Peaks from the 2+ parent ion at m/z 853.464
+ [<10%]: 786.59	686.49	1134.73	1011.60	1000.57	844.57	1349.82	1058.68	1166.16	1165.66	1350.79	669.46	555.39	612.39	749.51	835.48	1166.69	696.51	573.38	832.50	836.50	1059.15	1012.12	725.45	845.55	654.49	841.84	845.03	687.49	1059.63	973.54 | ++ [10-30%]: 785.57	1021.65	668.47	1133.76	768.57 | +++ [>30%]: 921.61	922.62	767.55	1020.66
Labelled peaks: y(6) 612.39, y(7) 725.45, y(9) 921.61, y(10) 1020.66, y(11) 1133.76, y(13) 1349.82, b(6) 573.38, b(7) 686.49, b(8) 785.57, b(6)-18 555.39, b(7)-18 668.47, y(15)^2 or b(8)-18 767.55, precursor-18^2 844.57, b(7) 13C 687.49, b(8) 13C 786.59, y(9) 13C 922.62, y(10) 13C 1021.65, y(11) 13C 1134.73, y(13) 13C 1350.79
ID: ATIASELVPVLCGSAFK (prob. 90%)
PTMs: none | Chemical formula: C77H128N18O23S | Calculated mass: 1704.9120 Da | Backbone bonds with an ion: 6 of 16 | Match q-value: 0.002 | From protein: Elongation factor G (fusA, A0A1E7YXP9) | Residues: 255-271 | Measured neutral mass: 1704.913 Da | Order not fixed by the main ion series: A1-A4, S5-E6, P9-V10, C12-K17

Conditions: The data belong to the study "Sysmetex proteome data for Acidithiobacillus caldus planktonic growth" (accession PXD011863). The sample is from Acidithiobacillus caldus. Conditions of this sample: material: planktonic cells. Cleaved with trypsin. Mass spectrometer: LTQ Orbitrap Elite. Fragment m/z values are accurate only to about 0.5.